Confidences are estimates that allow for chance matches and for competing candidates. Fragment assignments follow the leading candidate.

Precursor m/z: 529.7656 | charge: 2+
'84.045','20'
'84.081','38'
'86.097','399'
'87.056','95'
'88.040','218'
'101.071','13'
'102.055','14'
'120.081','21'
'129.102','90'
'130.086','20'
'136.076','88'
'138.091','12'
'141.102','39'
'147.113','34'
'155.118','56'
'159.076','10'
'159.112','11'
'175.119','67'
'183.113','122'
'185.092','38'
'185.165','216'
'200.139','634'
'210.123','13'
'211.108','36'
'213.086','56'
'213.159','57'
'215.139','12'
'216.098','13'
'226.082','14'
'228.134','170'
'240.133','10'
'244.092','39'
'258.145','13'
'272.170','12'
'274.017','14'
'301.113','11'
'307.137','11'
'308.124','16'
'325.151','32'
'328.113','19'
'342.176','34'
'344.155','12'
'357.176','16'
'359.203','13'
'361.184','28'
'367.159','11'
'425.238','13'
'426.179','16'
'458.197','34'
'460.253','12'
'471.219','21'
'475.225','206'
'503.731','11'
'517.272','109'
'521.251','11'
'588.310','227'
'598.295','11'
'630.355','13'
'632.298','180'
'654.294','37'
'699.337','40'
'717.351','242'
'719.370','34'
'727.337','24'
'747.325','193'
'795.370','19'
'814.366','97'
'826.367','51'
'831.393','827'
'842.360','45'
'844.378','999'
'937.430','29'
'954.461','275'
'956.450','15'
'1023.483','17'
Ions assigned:
ion	m/z
y_1+ +R	175.119
y_2+ +E[Carbamidomethyl]	361.184
y_3+ +N	475.225
y_4+ +I	588.310
y_5+ +E	717.351
y_6+ +N	831.393
b_2+ +NL	228.134
b_3+ +N	342.176
b_4+ +E	471.219
y_2-NH3+	344.155
y_3-NH3+	458.197
y_5-H2O+	699.337
y_6-NH3+	814.366
b_2-H2O+	210.123
b_2-NH3+	211.108
b_3-NH3+	325.151
a_1+	87.056
a_2+	200.139
p-NH3++	521.251
int(NE-CO)	216.098
int(NE-H2O)	226.082
int(NE)	244.092
int(NE[Carbamidomethyl])	301.113
int(LNE)	357.176
imm. E-H2O	84.045
imm. L/I	86.097
imm. E	102.055
Candidate: NLNEINE[Carbamidomethyl]R, 90%
Theoretical neutral mass: 1057.5152 Da
Matched intensity: 50%
Taxon: Flavobacterium johnsoniae
Measured neutral mass: 1057.517 Da
Order taken from the database: N1-L2

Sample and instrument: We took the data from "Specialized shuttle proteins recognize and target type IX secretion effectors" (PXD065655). Taxon: Flavobacterium johnsoniae. Sample conditions: strain: CJ1827 (streptomycin-resistant derivative of ATCC 17061); material: cell lysate; medium: Casitone Yeast Extract (CYE); extract: anti-GFP co-immunoprecipitation after DSSO cross-linking. Proteolysis: trypsin. For these measurements the instrument was Q Exactive Plus. Fragments with a clear isotope pattern were recalculated as singly charged ions.